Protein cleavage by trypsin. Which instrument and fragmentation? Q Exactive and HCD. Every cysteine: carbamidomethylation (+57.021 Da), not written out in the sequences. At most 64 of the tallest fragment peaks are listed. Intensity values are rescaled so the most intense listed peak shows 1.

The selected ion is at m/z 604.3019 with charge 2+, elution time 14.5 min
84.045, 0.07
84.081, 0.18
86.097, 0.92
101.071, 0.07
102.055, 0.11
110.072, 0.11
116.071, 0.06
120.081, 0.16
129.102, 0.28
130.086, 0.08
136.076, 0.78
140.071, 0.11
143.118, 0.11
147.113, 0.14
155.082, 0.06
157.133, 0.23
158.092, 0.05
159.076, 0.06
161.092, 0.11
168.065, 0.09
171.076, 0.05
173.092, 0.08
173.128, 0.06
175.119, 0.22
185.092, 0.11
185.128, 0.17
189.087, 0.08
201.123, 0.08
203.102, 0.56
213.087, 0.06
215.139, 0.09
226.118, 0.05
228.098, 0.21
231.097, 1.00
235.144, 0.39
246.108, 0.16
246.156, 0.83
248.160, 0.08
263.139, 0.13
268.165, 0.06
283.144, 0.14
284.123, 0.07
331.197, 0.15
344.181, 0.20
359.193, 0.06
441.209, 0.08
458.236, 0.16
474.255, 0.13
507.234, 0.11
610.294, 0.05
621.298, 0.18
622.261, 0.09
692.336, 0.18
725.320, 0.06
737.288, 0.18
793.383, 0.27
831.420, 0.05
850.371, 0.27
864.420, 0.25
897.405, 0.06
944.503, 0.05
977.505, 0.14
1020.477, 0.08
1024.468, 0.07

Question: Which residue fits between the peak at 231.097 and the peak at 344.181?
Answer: The step is 113.084; leucine or isoleucine (L/I) has residue mass 113.084 and matches it.

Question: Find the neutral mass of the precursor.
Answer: 1206.589 Da, which is the difference m/z − 1.00728 multiplied by 2.

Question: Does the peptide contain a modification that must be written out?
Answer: Nope.

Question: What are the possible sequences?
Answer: TELATAYPDAR, probability 0.99

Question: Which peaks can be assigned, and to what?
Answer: 84.045 -> imm(E-H2O), 86.097 -> imm(L/I), 102.055 -> imm(E), 136.076 -> imm(Y), 155.082 -> AT-H2O internal, 157.133 -> LA-CO internal, 158.092 -> y1-NH3, 173.092 -> AT internal, 175.119 -> y1, 185.128 -> LA internal, 203.102 -> a2, 213.087 -> b2-H2O, 231.097 -> b2, 246.156 -> y2, 284.123 -> PDA internal, 344.181 -> b3, 441.209 -> y4-NH3, 458.236 -> y4, 621.298 -> y5, 692.336 -> y6, 793.383 -> y7, 864.420 -> y8, 977.505 -> y9

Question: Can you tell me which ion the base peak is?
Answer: m/z 231.097 is identified as b2, representing the first 2 residues (TE), charge 1+.

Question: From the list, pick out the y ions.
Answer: y1, y2, y4, y5, y6, y7, y8 and y9.

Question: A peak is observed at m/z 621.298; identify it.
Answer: The peak at m/z 621.298 comes from y5, that is, the last 5 residues (YPDAR), charge 1+.